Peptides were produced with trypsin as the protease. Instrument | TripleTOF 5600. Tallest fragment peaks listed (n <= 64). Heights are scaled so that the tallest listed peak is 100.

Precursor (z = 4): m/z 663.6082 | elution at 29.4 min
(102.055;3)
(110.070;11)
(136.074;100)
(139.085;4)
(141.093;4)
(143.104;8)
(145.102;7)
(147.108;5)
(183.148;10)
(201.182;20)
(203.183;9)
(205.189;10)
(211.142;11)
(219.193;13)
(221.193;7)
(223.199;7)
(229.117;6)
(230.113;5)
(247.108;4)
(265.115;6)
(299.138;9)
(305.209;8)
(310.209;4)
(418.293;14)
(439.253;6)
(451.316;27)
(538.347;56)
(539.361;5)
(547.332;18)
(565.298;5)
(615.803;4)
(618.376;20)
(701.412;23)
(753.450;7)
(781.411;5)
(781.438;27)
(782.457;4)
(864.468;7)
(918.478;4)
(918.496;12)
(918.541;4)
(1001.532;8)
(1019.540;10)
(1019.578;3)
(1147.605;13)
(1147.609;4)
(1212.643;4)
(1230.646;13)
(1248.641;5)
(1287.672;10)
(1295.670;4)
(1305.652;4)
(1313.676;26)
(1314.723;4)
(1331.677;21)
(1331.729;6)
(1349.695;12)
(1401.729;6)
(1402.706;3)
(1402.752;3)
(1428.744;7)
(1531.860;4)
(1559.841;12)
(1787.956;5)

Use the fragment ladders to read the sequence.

Precursor: m/z 663.6082; charge: 4+; neutral mass: 2650.404 Da.

Starting from water plus a proton (19.018), the y series reads from the C-terminus:
y1 451.316: +432.298 = K(+304.21)
y2 538.347: +87.031 = S
y3 701.412: +163.065 = Y
y4 864.468: +163.056 = Y
Subtract the last y ion from the whole peptide (MH+): 1786.94 = an open gap

Take a proton (1.007) as the start and read the b series from the N-terminus:
b1 418.293: +417.286 = L/I with the terminal +304.21
b2 547.332: +129.039 = E
b3 618.376: +71.044 = A
b4 781.438: +163.062 = Y
b5 918.496: +137.058 = H
b6 1019.540: +101.044 = T
b7 1147.605: +128.065 = Q
b8 1248.641: +101.036 = T
b9 1349.695: +101.054 = T
b11 1559.841: +210.146 = a mass that would fit L/I + P
b13 1787.956: +228.115 = a mass that would fit D + L/I, or E + V

What the steps support is [+304.2054]-LEAYHTQTT{210.146}{228.115}YYSK[+304.2054]; they leave the rest open. I and L are not distinguished.

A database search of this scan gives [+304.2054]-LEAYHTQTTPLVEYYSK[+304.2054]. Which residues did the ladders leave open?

Gap 210.146 -> PL (210.137)
Gap 228.115 -> VE (228.111)
The peptide's calculated mass is 2650.410 Da.

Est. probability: 99%
Labelled peaks: 102.055 immonium E, 110.070 immonium H, 136.074 immonium Y, 183.148 PL-CO internal, 211.142 PL internal, 229.117 VE internal, 230.113 TQ internal, 305.209 cleaved tag, 310.209 PLV internal, 418.293 b1, 439.253 PLVE internal, 451.316 y1, 538.347 y2, 547.332 b2, 565.298 b7-H2O++, 618.376 b3, 701.412 y3, 781.438 b4, 864.468 y4, 918.496 b5, 1001.532 b6-H2O, 1019.540 b6, 1147.605 b7, 1230.646 b8-H2O, 1248.641 b8, 1331.677 b9-H2O, 1349.695 b9, 1428.744 b10-H2O, 1559.841 b11, 1787.956 b13